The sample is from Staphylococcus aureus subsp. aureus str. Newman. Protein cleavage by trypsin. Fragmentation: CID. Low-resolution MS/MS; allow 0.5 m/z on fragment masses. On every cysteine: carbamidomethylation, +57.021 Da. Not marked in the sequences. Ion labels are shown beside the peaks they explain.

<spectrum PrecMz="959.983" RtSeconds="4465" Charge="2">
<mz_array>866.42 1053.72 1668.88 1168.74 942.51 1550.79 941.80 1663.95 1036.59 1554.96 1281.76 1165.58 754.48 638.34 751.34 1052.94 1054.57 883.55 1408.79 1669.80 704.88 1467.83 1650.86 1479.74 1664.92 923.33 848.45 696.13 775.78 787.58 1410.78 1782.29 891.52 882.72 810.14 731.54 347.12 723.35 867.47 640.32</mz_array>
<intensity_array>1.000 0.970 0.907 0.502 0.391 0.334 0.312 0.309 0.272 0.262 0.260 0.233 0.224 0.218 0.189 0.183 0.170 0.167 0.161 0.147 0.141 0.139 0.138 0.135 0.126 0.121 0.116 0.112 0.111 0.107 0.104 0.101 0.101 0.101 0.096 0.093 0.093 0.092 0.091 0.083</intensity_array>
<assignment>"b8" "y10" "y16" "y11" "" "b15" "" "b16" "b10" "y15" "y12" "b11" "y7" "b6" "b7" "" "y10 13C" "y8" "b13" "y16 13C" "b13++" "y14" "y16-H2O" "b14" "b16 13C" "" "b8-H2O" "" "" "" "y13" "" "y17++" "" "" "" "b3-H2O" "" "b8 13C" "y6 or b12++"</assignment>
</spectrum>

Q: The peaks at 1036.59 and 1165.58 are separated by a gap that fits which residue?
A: The peaks are 128.99 apart, matching glutamate (E) with residue mass 129.04.

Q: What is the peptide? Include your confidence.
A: HINSGELDGLENEAAITK[Label:13C(6)15N(2)]
Probability correct: 0.99